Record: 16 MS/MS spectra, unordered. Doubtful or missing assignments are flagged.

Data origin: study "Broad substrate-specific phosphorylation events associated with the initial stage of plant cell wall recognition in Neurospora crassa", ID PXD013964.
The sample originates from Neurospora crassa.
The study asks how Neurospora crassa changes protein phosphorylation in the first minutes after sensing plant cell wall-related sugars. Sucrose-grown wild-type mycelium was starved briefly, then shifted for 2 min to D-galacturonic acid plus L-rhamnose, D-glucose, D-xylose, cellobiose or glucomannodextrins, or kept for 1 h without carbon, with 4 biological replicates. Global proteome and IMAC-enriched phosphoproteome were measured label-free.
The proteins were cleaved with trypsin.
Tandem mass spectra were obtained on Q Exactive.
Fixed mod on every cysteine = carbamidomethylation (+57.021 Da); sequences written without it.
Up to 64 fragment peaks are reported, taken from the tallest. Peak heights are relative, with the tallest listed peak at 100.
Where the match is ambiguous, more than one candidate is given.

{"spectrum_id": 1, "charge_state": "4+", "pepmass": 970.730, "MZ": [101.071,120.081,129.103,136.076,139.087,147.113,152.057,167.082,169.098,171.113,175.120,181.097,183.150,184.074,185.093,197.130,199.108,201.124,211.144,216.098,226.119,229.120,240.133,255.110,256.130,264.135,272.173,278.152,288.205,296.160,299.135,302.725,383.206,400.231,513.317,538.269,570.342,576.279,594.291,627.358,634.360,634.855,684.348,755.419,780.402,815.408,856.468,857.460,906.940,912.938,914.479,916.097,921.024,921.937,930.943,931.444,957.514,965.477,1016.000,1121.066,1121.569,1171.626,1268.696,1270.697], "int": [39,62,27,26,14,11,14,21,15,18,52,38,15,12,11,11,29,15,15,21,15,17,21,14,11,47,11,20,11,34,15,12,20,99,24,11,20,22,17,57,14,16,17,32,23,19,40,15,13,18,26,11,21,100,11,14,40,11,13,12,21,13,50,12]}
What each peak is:
y1 +R: 175.120
y3 +PQ: 400.231
y4 +L: 513.317
y5 +G: 570.342
y6 +G: 627.358
y7 +Q: 755.419
y8 +T: 856.468
y9 +T: 957.514
y12 +PTL: 1268.696
y12 2+: 634.855
y3-NH3: 383.206
b3-H2O: 299.135
b6-H3PO4: 594.291
internal PAA: 240.133
immonium Q: 101.071
immonium F: 120.081
Call: TSQPPT(ph)PAAVSFGFQNNPTVSSVNTPTLTTQGGLPQR at M+2
Estimated confidence: 30%
Other contenders: TSQPPTPAAVS(ph)FGFQNNPTVSSVNTPTLTTQGGLPQR at M+2, 20%; TS(ph)QPPTPAAVSFGFQNNPTVSSVNTPTLTTQGGLPQR at M+2, 20%; T(ph)SQPPTPAAVSFGFQNNPTVSSVNTPTLTTQGGLPQR at M+2, 5%
Observed mass: 3878.891 Da (M+2 peak)

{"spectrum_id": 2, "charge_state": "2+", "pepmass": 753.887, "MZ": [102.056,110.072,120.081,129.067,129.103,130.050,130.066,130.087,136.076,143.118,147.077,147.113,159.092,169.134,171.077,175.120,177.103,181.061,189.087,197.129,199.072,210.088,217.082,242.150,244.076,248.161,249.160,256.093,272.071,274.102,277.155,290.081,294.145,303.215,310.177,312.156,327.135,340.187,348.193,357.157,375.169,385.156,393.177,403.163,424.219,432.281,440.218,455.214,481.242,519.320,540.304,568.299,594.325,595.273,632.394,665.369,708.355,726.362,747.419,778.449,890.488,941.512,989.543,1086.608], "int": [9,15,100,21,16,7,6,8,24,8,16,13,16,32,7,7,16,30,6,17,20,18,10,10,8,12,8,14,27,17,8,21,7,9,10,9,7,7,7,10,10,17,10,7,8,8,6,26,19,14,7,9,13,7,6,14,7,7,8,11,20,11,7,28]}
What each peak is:
y1 +K: 147.113
y2 +T: 248.161
y4 +AI: 432.281
y5 +S: 519.320
y6 +I: 632.394
y7 +D: 747.419
y8 +E(me): 890.488
y9 +V: 989.543
y10 +P: 1086.608
b2 +ES: 217.082
b3 +G: 274.102
y1-H2O: 129.103
y1-NH3: 130.087
b2-H2O: 199.072
b3-H2O: 256.093
b4-H2O: 403.163
a1: 102.056
a2: 189.087
internal PVE(me): 340.187
internal PVE(me)D: 455.214
internal PVE(me)DI: 568.299
immonium F: 120.081
Call: ESGFPVE(me)DISAITK
Estimated confidence: 85%
Observed mass: 1505.759 Da

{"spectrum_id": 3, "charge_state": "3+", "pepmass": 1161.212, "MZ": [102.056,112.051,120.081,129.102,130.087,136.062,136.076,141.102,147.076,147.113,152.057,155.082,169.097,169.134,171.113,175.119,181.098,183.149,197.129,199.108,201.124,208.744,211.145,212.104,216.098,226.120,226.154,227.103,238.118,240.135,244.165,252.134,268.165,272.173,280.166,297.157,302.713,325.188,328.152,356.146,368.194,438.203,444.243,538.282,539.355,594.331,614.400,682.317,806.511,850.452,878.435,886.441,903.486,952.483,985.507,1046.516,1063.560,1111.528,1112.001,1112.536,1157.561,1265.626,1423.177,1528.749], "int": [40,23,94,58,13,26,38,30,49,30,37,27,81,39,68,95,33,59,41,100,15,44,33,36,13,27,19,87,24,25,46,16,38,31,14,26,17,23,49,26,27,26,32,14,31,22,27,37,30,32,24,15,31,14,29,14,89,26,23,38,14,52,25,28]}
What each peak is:
y1 +R: 175.119
y8: 850.452
y13: 1265.626
b2 +TP: 199.108
b3 +E: 328.152
b5 +PL: 538.282
y28-H3PO4 2+: 1423.177
b2-H2O: 181.098
a2: 171.113
immonium E: 102.056
Call: TPEPLSATNNNNNLSLRPDS(ph)PGSSSISISSTSR at M+1
Estimated confidence: 45%
Other contenders: TPEPLSATNNNNNLS(ph)LRPDSPGSSSISISSTSR at M+1, 5%
Observed mass: 3480.614 Da (M+1 peak)

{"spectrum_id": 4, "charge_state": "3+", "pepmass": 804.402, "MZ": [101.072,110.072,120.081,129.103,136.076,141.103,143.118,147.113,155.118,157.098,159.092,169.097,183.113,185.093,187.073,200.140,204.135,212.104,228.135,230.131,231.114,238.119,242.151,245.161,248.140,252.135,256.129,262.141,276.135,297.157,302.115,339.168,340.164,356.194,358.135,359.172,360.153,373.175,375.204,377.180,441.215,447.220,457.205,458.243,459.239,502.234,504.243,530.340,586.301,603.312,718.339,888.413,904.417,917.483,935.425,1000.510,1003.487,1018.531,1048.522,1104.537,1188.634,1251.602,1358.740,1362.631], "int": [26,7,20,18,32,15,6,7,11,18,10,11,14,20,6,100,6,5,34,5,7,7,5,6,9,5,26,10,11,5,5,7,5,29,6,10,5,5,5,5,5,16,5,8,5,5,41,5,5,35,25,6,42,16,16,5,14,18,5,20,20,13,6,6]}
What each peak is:
y1 +K: 147.113
y4 +LNR: 530.340
y8: 917.483
y8 2+: 459.239
y9 +T: 1018.531
y11 +GL: 1188.634
y13 +GI: 1358.740
b2 +SP: 185.093
b3 +A: 256.129
b9: 888.413
y1-H2O: 129.103
y9-H2O: 1000.510
y11-NH3 2+: 586.301
y21-NH3 2+: 1104.537
b3-H2O: 238.119
a2: 157.098
a3: 228.135
internal AFG: 276.135
internal TGSN: 360.153
internal PAFGE: 502.234
immonium F: 120.081
immonium Y: 136.076
Call: SPAFGELDAYGIGLTGSNELNRK at M+2
Estimated confidence: 90%
Observed mass: 2410.184 Da (M+2 peak)

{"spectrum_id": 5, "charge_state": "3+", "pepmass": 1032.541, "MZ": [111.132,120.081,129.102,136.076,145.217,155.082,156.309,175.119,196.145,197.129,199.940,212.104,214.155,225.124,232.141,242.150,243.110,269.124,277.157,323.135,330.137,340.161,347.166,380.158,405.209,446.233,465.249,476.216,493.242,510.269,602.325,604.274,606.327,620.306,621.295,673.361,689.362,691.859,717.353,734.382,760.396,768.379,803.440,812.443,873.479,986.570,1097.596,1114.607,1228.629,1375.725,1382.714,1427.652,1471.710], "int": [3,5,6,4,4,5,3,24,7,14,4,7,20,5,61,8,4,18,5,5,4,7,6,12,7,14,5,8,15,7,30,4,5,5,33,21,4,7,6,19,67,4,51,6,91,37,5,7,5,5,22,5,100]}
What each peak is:
y1 +R: 175.119
y2 +G: 232.141
y3 +D: 347.166
y4 +V: 446.233
y7 +INS: 760.396
y8 +I: 873.479
b3 +GQG: 243.110
y3-NH3: 330.137
y9-NH3 2+: 510.269
immonium Y: 136.076
Call: GQGRYVQEEVKAQADLVWYIINSVDGR at M+2
Estimated confidence: 80%
Observed mass: 3094.601 Da (M+2 peak)

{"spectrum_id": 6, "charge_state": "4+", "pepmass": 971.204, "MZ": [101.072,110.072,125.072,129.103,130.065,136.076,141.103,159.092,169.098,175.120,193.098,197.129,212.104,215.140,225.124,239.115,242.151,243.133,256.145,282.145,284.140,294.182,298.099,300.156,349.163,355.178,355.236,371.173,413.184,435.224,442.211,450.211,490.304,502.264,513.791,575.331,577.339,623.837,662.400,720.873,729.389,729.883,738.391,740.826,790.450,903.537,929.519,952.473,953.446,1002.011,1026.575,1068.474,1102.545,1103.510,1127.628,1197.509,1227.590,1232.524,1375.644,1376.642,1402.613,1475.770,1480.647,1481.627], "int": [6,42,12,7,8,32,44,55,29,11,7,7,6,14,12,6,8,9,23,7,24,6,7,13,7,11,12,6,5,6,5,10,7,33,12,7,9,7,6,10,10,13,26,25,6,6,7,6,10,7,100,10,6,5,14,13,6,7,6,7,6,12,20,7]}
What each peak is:
y1 +R: 175.120
y4 +LWT: 575.331
y7 +PKE: 929.519
y8 +P: 1026.575
y8 2+: 513.791
y9 +T: 1127.628
y12 +PNH: 1475.770
y12 2+: 738.391
y17 2+: 1002.011
y23 2+: 1375.644
b2 +AP: 169.098
b3 +W: 355.178
b4 +S: 442.211
y10-H2O 2+: 623.837
y12-H2O 2+: 729.389
y12-NH3 2+: 729.883
a2: 141.103
internal PN: 212.104
internal LE-CO: 215.140
internal LE-H2O: 225.124
internal HT: 239.115
internal AGI: 242.151
internal LE: 243.133
internal PW-CO: 256.145
internal PW: 284.140
internal HC: 298.099
internal PNH: 349.163
internal AGIL: 355.236
internal PWS: 371.173
internal PNHT: 450.211
immonium H: 110.072
immonium Y: 136.076
immonium W: 159.092
Call: APWSMDDNLVHCSYEAGILEDPNHTPPKELWTR at M+3
Estimated confidence: 75%
Other contenders: APWSMDDN(deam)LVHCSYEAGILEDPNHTPPKELWTR at M+2, 15%
Observed mass: 3880.787 Da (M+3 peak)

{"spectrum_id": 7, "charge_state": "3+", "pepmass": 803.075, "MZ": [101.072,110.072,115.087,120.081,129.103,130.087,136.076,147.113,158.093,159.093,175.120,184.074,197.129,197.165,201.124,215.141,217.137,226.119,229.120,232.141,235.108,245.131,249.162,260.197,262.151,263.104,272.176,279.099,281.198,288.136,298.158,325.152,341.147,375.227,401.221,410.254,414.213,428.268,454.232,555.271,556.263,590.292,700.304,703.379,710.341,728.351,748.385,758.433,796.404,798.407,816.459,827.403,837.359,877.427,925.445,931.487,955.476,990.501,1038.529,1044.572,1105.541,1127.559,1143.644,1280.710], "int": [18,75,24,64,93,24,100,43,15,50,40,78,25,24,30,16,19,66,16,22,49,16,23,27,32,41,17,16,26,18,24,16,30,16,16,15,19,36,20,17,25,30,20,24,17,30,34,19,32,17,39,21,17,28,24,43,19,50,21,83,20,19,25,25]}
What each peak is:
y1 +K: 147.113
y2 +L: 260.197
y3 +D: 375.227
y7: 748.385
y8 +E: 877.427
y10 +DL: 1105.541
b5: 556.263
b7 +TA: 728.351
b10 +VAG: 955.476
y1-H2O: 129.103
y1-NH3: 130.087
y20-H2O 2+: 1038.529
b7-H2O: 710.341
immonium Y: 136.076
Call: PSELETAVAGALYDLESNTADLK
Estimated confidence: 90%
Observed mass: 2406.203 Da

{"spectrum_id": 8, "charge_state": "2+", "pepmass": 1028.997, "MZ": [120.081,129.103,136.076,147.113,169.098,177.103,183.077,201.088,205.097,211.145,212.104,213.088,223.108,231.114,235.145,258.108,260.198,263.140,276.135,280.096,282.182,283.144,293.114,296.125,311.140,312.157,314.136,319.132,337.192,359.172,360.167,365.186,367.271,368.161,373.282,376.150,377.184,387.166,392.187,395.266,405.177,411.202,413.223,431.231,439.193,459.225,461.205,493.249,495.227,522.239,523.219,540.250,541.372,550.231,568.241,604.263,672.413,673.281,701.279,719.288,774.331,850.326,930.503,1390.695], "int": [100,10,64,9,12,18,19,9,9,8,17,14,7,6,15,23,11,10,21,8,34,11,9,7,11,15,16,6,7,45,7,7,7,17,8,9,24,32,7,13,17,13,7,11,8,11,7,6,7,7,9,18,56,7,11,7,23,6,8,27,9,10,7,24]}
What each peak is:
y1 +K: 147.113
y2 +L: 260.198
y3 +L: 373.282
y5 +PA: 541.372
y6 +M: 672.413
y8 +E(me)D: 930.503
y12: 1390.695
b2 +EA: 201.088
b3 +G: 258.108
b4 +F: 405.177
b5 +Y: 568.241
y1-H2O: 129.103
b2-H2O: 183.077
b4-H2O: 387.166
b5-H2O: 550.231
a4: 377.184
a5: 540.250
internal PA: 169.098
internal GF-CO: 177.103
internal GF: 205.097
internal PD: 213.088
internal YV-CO: 235.145
internal YV: 263.140
internal AGF: 276.135
internal PAL: 282.182
internal FY-CO: 283.144
internal PDT-H2O: 296.125
internal FY: 311.140
internal VPD: 312.157
internal PDT: 314.136
internal GFY: 368.161
internal PALL: 395.266
internal MPAL: 413.223
internal PDTF: 461.205
internal PDTFE(me): 604.263
internal PDTFE(me)D: 719.288
immonium F: 120.081
immonium Y: 136.076
Call: EAGFYVPDTFE(me)DMPALLK
Estimated confidence: 60%
Other contenders: EAGFYVPDTFED(me)MPALLK, 25%
Observed mass: 2055.979 Da

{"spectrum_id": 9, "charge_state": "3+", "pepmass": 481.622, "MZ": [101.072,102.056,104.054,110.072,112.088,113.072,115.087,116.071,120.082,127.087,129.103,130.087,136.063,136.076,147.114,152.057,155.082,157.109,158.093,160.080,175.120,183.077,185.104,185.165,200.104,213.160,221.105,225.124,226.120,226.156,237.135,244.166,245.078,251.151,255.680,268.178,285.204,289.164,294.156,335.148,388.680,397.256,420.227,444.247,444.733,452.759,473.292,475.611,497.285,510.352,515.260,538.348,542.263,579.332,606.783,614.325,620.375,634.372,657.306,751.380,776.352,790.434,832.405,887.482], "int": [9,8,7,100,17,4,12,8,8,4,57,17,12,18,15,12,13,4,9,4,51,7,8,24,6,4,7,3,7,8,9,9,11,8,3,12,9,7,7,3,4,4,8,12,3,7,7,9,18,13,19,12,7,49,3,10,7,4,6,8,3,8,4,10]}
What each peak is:
y1 +R: 175.120
y4 +PPQ: 497.285
y8 2+: 452.759
y11 2+ +PGV: 579.332
b2 +KR: 285.204
b5 +PGV: 538.348
b9 2+: 473.292
b12 2+ +PPQ: 634.372
y1-H2O: 157.109
y1-NH3: 158.093
y7-NH3: 790.434
y8-NH3: 887.482
y8-NH3 2+: 444.247
b2-NH3: 268.178
a5: 510.352
precursor-NH3 3+: 475.611
immonium Q: 101.072
immonium R-NH3: 112.088
Call: KRPGVPGPRPPQR at M+1
Estimated confidence: 75%
Observed mass: 1441.844 Da (M+1 peak)

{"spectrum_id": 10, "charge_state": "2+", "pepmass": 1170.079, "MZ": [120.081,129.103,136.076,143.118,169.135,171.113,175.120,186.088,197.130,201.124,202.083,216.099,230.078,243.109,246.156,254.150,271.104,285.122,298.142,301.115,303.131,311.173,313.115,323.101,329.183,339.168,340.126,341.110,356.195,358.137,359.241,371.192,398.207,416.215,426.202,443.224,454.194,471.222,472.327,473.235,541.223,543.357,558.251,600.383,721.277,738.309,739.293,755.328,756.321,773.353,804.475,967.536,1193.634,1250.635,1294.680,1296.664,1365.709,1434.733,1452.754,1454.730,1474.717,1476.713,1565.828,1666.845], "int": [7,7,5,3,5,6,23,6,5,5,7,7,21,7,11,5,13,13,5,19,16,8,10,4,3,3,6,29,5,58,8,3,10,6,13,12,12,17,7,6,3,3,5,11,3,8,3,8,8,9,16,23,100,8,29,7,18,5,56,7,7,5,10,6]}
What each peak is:
y1 +R: 175.120
y2 +A: 246.156
y3 +L: 359.241
y4 +L: 472.327
y5 +A: 543.357
y6 +G: 600.383
y8 +GF: 804.475
y9 +Y: 967.536
y11 +PE: 1193.634
y12 +T: 1294.680
y13 +A: 1365.709
y14 +S: 1452.754
y15 +I: 1565.828
b2 +DN: 230.078
b3 +A: 301.115
b4 +G: 358.137
b5 +I: 471.222
b6 +S: 558.251
b8 +NT: 773.353
y14-H2O: 1434.733
b4-H2O: 340.126
b4-NH3: 341.110
b5-NH3: 454.194
b6-NH3: 541.223
b8-H2O: 755.328
b8-NH3: 756.321
a2: 202.083
a5: 443.224
internal GI-CO: 143.118
internal GI: 171.113
internal NA: 186.088
internal IS: 201.124
internal NT: 216.099
internal NAG: 243.109
internal SNT-H2O: 285.122
internal SNT: 303.131
internal NTI-H2O: 311.173
internal NTI: 329.183
internal NAGI: 356.195
internal ISNT: 416.215
immonium F: 120.081
immonium Y: 136.076
Call: DNAGISNTISATPEYGFGALLAR at M+1
Estimated confidence: 90%
Other contenders: DNAGISN(deam)TISATPEYGFGALLAR, 10%
Observed mass: 2338.143 Da (M+1 peak)

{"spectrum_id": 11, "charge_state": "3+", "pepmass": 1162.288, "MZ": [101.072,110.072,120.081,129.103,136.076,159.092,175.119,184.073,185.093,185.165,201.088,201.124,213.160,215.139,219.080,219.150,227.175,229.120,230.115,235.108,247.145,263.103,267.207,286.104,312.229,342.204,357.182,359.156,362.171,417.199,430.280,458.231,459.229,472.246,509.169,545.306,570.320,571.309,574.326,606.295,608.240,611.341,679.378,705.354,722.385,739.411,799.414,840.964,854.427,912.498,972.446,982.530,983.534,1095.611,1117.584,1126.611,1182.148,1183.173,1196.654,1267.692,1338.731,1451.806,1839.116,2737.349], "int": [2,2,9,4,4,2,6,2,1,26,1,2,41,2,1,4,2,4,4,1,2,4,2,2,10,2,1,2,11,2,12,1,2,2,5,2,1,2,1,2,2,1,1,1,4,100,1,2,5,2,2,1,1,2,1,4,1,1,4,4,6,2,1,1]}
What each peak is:
y1 +R: 175.119
y4 +LAA: 430.280
y5 +D: 545.306
y7 +PP: 739.411
y8 +D: 854.427
y9 +K: 982.530
y10 +I: 1095.611
y11 +T: 1196.654
y12 +A: 1267.692
y13 +A: 1338.731
y14 +L: 1451.806
y22 2+: 1182.148
b2 +LV: 213.160
b3 +V: 312.229
b5 +FD: 574.326
b6 +M: 705.354
y7-NH3: 722.385
a2: 185.165
internal TL: 215.139
internal VF-CO: 219.150
internal LI: 227.175
internal TQ: 230.115
internal FD-CO: 235.108
internal VF: 247.145
internal FD: 263.103
internal EVI: 342.204
internal TQE: 359.156
internal VFD: 362.171
internal DSTL: 417.199
internal FDMD: 509.169
immonium Q: 101.072
immonium F: 120.081
y9 isotope: 983.534
Call: LVVFDMDSTLITQEVIDLLAATIKDPPDLAAR at M+1
Estimated confidence: 90%
Other contenders: LVVFDMDSTLITQ(deam)EVIDLLAATIKDPPDLAAR, 5%
Observed mass: 3483.842 Da (M+1 peak)

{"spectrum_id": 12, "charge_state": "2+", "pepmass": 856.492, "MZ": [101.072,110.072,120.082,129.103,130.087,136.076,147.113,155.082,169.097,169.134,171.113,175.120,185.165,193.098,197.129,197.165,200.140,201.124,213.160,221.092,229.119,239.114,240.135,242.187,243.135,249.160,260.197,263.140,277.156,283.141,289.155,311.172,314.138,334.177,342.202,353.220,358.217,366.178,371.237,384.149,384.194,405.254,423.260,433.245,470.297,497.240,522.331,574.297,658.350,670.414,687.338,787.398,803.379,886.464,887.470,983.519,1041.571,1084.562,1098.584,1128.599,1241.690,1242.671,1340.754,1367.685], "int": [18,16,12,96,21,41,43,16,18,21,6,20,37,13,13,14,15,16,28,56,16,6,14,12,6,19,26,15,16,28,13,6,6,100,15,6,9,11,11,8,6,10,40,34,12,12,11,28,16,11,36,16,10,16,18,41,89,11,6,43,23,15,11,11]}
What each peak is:
y1 +R: 175.120
y6: 574.297
y11: 1041.571
y12 +S: 1128.599
y13 +L: 1241.690
y14 +V: 1340.754
b2 +KL: 242.187
b4 +EV: 470.297
b6 +LS: 670.414
b3-H2O: 353.220
Call: KLEVLSPGLTVPGASSR at M+1
Estimated confidence: 90%
Observed mass: 1710.969 Da (M+1 peak)

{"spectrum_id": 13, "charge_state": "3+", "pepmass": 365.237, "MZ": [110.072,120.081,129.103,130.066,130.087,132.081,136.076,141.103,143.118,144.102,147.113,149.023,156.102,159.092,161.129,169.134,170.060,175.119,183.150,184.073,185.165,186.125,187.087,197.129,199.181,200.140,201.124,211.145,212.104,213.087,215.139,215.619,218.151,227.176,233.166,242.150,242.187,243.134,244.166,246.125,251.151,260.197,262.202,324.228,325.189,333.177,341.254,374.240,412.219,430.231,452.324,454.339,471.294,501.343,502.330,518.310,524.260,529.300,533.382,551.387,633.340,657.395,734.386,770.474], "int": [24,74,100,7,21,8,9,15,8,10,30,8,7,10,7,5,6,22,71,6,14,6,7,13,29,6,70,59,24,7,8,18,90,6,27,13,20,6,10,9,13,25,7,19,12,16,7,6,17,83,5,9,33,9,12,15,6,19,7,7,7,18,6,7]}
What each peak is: none
Call: unassigned
Observed mass: 1092.689 Da

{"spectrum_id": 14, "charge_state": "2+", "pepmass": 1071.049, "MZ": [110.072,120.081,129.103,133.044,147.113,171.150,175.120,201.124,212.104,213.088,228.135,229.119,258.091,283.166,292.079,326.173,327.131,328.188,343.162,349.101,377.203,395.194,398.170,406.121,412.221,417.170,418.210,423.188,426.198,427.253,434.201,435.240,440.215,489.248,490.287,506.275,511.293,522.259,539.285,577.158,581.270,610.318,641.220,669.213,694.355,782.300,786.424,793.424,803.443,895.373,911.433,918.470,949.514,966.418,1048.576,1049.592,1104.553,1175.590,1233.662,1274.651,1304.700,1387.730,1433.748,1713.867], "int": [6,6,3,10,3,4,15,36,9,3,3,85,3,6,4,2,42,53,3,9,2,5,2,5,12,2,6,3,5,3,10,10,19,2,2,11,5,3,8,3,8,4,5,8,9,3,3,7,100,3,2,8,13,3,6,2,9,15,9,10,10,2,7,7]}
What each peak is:
y1 +R: 175.120
y3 +PY: 435.240
y4 +A: 506.275
y7 +PSI: 803.443
y8 +D: 918.470
y9 +W: 1104.553
y10 +A: 1175.590
y11 +V: 1274.651
y12 +I: 1387.730
y15 +PND: 1713.867
b2 +DI: 229.119
b3 +V: 328.188
b4 +V: 427.253
y3-NH3: 418.210
y4-NH3: 489.248
y7-NH3: 786.424
a2: 201.124
internal PN: 212.104
internal DP: 213.088
internal PND: 327.131
internal NDI: 343.162
internal VPND: 426.198
internal PNDI: 440.215
internal PNDIV: 539.285
internal PNDIVA: 610.318
Call: DIVVPNDIVAWDPSIAPYR at M+1
Estimated confidence: 80%
Other contenders: DIVVPN(deam)DIVAWDPSIAPYR, 15%
Observed mass: 2140.083 Da (M+1 peak)

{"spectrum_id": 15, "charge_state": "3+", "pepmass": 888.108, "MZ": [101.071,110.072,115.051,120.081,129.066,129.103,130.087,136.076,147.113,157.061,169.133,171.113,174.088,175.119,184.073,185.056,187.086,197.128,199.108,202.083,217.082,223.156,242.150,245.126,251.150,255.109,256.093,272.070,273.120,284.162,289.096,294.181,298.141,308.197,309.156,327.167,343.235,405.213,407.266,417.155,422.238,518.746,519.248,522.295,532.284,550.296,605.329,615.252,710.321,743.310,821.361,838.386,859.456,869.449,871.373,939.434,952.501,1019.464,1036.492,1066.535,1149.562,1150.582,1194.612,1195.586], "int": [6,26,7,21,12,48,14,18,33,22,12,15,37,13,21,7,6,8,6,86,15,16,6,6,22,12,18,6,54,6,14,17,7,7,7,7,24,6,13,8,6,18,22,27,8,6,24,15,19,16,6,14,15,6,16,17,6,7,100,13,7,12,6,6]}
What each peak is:
y1 +K: 147.113
y2 +F: 294.181
y3 +Q: 422.238
y4 +Q: 550.296
y5 +C: 710.321
y6 +Q: 838.386
y7 +T: 939.434
y8 +P: 1036.492
y8 2+: 518.746
y9 +L: 1149.562
b2 +NS: 202.083
b3 +A: 273.120
b11: 1195.586
y1-H2O: 129.103
y1-NH3: 130.087
y3-NH3: 405.213
y4-H2O: 532.284
y6-NH3: 821.361
y8-NH3: 1019.464
b2-H2O: 184.073
b2-NH3: 185.056
b3-H2O: 255.109
b3-NH3: 256.093
b8-NH3: 871.373
a2: 174.088
a3: 245.126
internal PT-CO: 171.113
internal PT: 199.108
internal DT: 217.082
internal QC: 289.096
internal PPL: 308.197
internal PTQ-H2O: 309.156
internal PTQ: 327.167
internal PPLV: 407.266
internal QCQ: 417.155
internal PPLVD: 522.295
internal PTQCQ: 615.252
internal PTQCQQ: 743.310
immonium Q: 101.071
immonium F: 120.081
y8 2+ isotope: 519.248
Call: NSAADCLRPPLVDTLPTQCQQFK at M+3
Estimated confidence: 99%
Observed mass: 2661.302 Da (M+3 peak)

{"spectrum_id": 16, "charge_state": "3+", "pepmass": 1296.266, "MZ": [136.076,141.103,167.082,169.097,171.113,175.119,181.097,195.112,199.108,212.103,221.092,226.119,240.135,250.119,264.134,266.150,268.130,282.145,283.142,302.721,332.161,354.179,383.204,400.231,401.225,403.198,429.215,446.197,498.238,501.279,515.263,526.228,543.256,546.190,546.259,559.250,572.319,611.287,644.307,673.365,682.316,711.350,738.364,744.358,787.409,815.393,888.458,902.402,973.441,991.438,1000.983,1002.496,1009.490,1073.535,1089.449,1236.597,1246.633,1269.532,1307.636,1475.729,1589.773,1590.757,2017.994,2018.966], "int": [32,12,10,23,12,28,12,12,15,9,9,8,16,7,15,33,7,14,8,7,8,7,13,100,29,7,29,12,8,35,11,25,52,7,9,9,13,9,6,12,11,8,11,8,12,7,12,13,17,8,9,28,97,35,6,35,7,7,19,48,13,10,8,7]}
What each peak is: none
Call: no peptide assigned
Observed mass: 3885.776 Da